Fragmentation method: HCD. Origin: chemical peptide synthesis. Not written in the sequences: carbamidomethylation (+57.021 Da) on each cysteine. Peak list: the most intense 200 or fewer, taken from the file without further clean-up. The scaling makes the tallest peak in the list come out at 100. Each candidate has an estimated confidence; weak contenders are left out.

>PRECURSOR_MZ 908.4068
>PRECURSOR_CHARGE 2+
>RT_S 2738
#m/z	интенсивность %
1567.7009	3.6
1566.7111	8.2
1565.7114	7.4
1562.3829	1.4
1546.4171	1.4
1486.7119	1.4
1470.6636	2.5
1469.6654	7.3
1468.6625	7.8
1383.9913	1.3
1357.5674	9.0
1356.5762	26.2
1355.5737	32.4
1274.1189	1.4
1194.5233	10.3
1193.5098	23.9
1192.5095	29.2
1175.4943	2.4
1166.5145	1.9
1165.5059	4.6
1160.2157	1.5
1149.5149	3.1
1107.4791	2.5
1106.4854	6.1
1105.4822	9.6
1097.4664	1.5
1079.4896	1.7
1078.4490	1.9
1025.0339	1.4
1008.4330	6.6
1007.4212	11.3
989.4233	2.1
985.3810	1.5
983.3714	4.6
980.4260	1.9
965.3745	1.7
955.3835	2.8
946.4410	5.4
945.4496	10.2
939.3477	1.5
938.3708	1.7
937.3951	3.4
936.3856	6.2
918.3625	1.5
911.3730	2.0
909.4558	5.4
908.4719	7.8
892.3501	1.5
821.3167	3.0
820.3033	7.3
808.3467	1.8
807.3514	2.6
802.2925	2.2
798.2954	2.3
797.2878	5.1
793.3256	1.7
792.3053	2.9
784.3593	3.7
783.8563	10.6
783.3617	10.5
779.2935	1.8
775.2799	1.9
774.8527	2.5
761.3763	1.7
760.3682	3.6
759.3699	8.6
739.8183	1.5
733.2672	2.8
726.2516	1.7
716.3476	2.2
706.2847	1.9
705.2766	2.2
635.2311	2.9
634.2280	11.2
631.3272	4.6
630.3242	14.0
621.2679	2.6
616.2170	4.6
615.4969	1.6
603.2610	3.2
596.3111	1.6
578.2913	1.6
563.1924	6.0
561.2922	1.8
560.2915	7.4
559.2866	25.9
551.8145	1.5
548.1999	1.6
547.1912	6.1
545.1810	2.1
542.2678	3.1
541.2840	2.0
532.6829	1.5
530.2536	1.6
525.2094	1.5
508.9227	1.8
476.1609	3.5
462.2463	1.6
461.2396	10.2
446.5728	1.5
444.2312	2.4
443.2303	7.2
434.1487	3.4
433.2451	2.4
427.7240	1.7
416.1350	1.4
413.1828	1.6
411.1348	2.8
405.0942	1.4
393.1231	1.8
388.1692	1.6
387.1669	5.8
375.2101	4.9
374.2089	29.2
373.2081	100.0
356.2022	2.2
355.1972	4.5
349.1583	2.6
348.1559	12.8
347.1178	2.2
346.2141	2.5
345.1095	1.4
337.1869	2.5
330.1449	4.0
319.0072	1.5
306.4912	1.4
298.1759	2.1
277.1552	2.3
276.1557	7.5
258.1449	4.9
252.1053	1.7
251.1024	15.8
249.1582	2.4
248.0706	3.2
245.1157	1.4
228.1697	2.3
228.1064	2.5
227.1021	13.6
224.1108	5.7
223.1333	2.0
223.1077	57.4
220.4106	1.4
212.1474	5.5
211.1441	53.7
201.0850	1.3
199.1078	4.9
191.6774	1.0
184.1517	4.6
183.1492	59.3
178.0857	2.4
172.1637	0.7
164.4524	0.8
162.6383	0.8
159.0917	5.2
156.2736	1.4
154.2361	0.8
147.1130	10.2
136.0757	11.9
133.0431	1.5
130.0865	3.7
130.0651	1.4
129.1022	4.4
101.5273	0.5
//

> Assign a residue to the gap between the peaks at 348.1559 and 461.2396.
That is a gap of 113.0837, so it matches leucine or isoleucine (L/I) (residue mass 113.0841).

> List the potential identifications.
* SYPLYSCWEAWPEK, probability 99%

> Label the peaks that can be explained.
129.1022 is y_1-18 | 130.0865 is y_1-17 | 133.0431 is immonium C(cam) | 136.0757 is immonium Y | 147.1130 is y_1 | 159.0917 is immonium W | 183.1492 is internal PL-28 | 184.1517 is internal PL-28 iso1 | 199.1078 is internal PE-28 | 211.1441 is internal PL | 212.1474 is internal PL iso1 | 223.1077 is a_2 | 224.1108 is a_2 iso1 | 227.1021 is internal PE | 228.1064 is internal PE iso1 | 248.0706 is internal SC | 249.1582 is internal LY-28 | 251.1024 is b_2 | 252.1053 is b_2 iso1 | 258.1449 is y_2-18 | 276.1557 is y_2 | 277.1552 is internal LY | 330.1449 is b_3-18 | 347.1178 is internal CW | 348.1559 is b_3 | 349.1583 is b_3 iso1 | 355.1972 is y_3-18 | 356.2022 is y_3-18 iso1 | 373.2081 is y_3 | 374.2089 is internal YPL | 375.2101 is internal YPL iso1 | 387.1669 is internal WEA | 388.1692 is internal WEA iso1 | 393.1231 is internal YSC-18 | 411.1348 is internal YSC | 413.1828 is internal WPE | 433.2451 is a_4 | 434.1487 is internal SCW | 443.2303 is b_4-18 | 444.2312 is b_4-18 iso1 | 461.2396 is b_4 | 462.2463 is b_4 iso1 | 476.1609 is internal CWE | 541.2840 is y_4-18 | 542.2678 is y_4-17 | 559.2866 is y_4 | 560.2915 is y_4 iso1 | 561.2922 is y_4 iso2 | 563.1924 is internal SCWE | 621.2679 is internal PLYSC | 630.3242 is y_5 | 631.3272 is y_5 iso1 | 759.3699 is y_6 | 760.3682 is y_6 iso1 | 761.3763 is y_6 iso2 | 774.8527 is y_12-17(2+) | 783.3617 is y_12(2+) | 783.8563 is y_12(2+) iso1 | 784.3593 is y_12(2+) iso2 | 807.3514 is internal PLYSCW | 945.4496 is y_7 | 1105.4822 is y_8 | 1106.4854 is y_8 iso1 | 1107.4791 is y_8 iso2 | 1175.4943 is y_9-17 | 1192.5095 is y_9 | 1193.5098 is y_9 iso1 | 1194.5233 is y_9 iso2 | 1355.5737 is y_10 | 1356.5762 is y_10 iso1 | 1468.6625 is y_11 | 1469.6654 is y_11 iso1 | 1470.6636 is y_11 iso2 | 1565.7114 is y_12 | 1566.7111 is y_12 iso1 | 1567.7009 is y_12 iso2

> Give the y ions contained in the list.
y1, y2, y3, y4, y5, y6, y7, y8, y9, y10, y11 and y12.

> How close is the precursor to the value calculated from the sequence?
The calculated m/z is 908.4060, so the error is +0.9 ppm.